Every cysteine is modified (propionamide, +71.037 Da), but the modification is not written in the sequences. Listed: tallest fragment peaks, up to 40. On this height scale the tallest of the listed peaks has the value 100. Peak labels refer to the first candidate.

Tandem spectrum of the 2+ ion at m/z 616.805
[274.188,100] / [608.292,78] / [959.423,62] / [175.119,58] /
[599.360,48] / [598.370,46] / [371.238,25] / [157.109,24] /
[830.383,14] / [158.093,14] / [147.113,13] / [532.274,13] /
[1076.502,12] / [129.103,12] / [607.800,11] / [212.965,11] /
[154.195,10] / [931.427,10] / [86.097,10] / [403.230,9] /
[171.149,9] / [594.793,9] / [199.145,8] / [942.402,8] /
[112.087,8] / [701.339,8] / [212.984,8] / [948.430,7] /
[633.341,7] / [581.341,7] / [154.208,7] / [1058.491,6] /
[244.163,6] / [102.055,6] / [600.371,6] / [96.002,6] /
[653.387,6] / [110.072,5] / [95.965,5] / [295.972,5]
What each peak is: y1 +R = 175.119 | y2 +V = 274.188 | y3 +E = 403.230 | y4 +E = 532.274 | y8 = 1076.502 | b5 = 701.339 | b6 +E = 830.383 | b7 +E = 959.423 | b8 +V = 1058.491 | y1-H2O = 157.109 | y1-NH3 = 158.093 | b7-NH3 = 942.402 | a7 = 931.427 | p-H2O++ = 607.800 | p-NH3++ = 608.292 | imm(E) = 102.055 | imm(R-NH3) = 112.087
Call: RQWTEEEVR [99%]
Theoretical neutral mass: 1231.5945 Da
Share of listed intensity explained: 62%
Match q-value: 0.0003
Protein match: Dipeptidase 1 (DPEP1, Q3SZM7)
Residues: 331-339
Order not fixed by the main ion series: Q2-E5

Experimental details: Material from Bos taurus was analysed. Experimental condition: strain: German Holstein; material: kidney cortex and medulla; medium: total mixed ration, 15% crude protein. Digested with trypsin. Instrument: Q Exactive HF.